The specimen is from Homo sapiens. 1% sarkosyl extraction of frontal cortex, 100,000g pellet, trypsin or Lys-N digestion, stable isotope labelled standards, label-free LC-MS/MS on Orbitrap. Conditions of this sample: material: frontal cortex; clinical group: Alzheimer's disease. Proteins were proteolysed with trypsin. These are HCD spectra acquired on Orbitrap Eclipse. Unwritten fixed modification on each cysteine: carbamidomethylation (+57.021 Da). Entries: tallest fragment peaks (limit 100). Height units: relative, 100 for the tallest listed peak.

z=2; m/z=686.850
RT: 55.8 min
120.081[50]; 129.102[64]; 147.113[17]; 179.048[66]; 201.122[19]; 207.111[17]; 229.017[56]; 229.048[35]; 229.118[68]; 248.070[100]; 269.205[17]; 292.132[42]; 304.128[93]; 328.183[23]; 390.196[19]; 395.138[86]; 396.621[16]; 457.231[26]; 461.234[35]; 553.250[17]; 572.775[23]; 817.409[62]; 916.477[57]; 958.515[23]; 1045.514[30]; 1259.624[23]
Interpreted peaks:
ion	m/z
y1 +K	147.113
y3 +NE	390.196
y4 +A	461.234
y7 +EQV	817.409
y8 +V	916.477
y9 +E	1045.514
y11 +DV	1259.624
b2 +LD	229.118
b3 +V	328.183
b4 +E	457.231
y1-H2O	129.102
a2	201.122
Ranking:
#1 LDVEVEQVANEK	0.99
Modifications: none; Matched intensity: 41%; Source protein: Guanylate cyclase soluble subunit alpha-2 (GUCY1A2, P33402); Observed mass: 1371.685 Da